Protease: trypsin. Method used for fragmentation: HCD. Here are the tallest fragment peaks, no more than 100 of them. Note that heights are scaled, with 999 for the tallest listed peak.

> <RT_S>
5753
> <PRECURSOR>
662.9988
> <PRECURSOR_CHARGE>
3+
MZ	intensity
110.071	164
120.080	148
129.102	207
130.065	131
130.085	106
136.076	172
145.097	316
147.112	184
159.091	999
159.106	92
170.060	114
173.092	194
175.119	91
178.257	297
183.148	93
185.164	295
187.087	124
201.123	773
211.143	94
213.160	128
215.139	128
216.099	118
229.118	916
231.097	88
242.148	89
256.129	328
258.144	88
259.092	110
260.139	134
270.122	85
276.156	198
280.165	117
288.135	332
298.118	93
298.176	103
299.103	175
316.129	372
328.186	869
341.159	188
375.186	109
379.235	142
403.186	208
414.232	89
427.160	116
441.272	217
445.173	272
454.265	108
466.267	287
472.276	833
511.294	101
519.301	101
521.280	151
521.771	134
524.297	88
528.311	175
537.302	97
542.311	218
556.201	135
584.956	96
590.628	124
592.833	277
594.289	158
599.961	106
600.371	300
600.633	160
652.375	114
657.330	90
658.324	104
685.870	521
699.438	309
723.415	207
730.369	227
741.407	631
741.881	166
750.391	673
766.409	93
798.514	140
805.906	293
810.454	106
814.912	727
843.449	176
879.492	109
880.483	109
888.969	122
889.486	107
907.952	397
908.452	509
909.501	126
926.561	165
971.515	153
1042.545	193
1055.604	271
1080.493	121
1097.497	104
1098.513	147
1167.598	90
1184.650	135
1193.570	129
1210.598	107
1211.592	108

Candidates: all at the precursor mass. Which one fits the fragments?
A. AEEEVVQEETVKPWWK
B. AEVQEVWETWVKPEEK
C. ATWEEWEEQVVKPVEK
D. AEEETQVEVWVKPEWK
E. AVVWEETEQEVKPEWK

The answer is C, ATWEEWEEQVVKPVEK. b and y ions matched: 3 for A, 2 for B, 16 for C, 1 for D and 1 for E.

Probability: 99%
Peak identities:
147.11: y1
276.16: y2
472.28: y4
600.37: y5
699.44: y6
798.51: y7
926.56: y8
1055.60: y9
528.31: y9²⁺
1184.65: y10
592.83: y10²⁺
685.87: y11²⁺
750.39: y12²⁺
814.91: y13²⁺
907.95: y14²⁺
173.09: b2
129.10: y1-H2O
130.09: y1-NH3
258.14: y2-H2O
454.27: y4-H2O
519.30: y9-H2O²⁺
741.88: y12-NH3²⁺
805.91: y13-H2O²⁺
341.16: b3-H2O
145.10: a2
657.33: precursor-NH3³⁺
427.16: WEE-H2O internal
445.17: WEE internal
159.09: imm(W)
908.45: y14²⁺ isotope